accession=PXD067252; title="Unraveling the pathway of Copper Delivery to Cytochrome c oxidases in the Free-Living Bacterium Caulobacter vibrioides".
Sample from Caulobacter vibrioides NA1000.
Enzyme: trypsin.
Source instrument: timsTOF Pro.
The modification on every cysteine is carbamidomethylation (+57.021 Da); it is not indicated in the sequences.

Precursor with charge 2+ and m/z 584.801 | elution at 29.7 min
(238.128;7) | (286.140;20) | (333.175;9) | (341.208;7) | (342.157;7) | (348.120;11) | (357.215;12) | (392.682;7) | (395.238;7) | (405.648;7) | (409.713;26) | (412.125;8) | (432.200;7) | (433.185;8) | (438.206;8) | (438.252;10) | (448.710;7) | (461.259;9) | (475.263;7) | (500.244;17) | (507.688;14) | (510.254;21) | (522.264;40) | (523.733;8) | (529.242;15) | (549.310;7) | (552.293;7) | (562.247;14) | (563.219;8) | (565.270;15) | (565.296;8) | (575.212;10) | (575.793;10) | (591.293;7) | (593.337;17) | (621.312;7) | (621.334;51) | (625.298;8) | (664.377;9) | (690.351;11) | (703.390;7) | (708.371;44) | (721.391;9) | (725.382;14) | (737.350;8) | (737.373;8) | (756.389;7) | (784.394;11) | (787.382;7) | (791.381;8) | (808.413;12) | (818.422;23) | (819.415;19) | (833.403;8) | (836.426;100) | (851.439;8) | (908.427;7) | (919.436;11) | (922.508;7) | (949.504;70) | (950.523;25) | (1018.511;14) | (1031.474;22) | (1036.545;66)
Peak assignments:
- b_8, 836.43
- b_9, 949.50
- b_10, 1036.55
- b_6, 621.33
- b_7, 708.37
- b_5, 522.26
- b_8-18^2+, 409.71
- b_8-18, 818.42
- b_10-17^2+, 510.25
- b_3, 286.14
- b_8-17, 819.42
- a_6, 593.34
- b_7-18, 690.35
- y_7, 784.39
- precursor-18^2+, 575.79
- y_3, 333.18
- b_9^2+, 475.26
Best match: DGLVHVSQISN
Probability: 99%
Also possible: nothing close
Modified residues: none
Share of listed intensity explained: 54%
Bonds covered: 8 of 10
From protein: Polyribonucleotide nucleotidyltransferase (pnp, B8GWZ0)
Species: Caulobacter vibrioides
Neutral mass: 1167.587 Da
Peptide ends: one end was not made by the enzyme
Order taken from the database: D1-L3